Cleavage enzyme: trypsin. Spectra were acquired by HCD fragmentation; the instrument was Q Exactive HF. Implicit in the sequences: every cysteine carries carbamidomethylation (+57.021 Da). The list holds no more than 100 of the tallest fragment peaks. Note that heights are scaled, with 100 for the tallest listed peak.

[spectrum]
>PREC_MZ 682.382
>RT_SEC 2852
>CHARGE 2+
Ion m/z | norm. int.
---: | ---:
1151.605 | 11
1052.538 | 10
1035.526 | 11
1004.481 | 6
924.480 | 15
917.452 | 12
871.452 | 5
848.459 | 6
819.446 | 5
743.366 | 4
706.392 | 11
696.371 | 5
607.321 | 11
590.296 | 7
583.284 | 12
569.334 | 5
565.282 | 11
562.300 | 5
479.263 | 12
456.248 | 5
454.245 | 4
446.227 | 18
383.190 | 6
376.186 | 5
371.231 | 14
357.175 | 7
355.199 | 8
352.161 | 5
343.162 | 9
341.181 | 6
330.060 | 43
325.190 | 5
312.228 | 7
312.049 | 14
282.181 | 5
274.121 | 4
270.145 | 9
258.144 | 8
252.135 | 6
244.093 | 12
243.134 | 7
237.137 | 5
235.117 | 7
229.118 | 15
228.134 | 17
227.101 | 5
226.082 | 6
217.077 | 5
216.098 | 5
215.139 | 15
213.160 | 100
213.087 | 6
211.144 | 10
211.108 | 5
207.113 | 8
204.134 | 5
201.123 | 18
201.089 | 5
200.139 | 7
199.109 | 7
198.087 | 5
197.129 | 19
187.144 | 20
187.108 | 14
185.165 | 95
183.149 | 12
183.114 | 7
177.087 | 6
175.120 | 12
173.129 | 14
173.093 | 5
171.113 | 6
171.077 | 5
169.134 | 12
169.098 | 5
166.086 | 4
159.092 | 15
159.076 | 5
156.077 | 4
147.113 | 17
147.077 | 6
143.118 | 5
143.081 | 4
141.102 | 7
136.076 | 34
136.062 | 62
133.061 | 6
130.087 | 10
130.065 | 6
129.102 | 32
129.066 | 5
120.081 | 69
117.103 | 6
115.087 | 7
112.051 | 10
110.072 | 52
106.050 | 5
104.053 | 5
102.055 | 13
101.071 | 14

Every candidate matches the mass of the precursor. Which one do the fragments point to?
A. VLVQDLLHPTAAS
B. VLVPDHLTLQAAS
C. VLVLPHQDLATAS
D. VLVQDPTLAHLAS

(A)
For the b and y ions, the match counts are 10 for A, 7 for B, 6 for C and 7 for D.

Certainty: 0.99
Interpreted peaks: Imm-Q (101.071), y1+ (106.050), Imm-H (110.072), y2-H2O+ (159.076), y2+ (177.087), a2+ (185.165), b2+ (213.160), int(PTA-H2O) (252.135), int(PTA) (270.145), b3+ (312.228), int(PTAA) (341.181), int(VQD) (343.162), int(QDL) (357.175), y5+ (446.227), int(LVQD) (456.248), int(DLLH) (479.263), y6+ (583.284), y7+ (696.371), y9+ (924.480), y10+ (1052.538), y11+ (1151.605)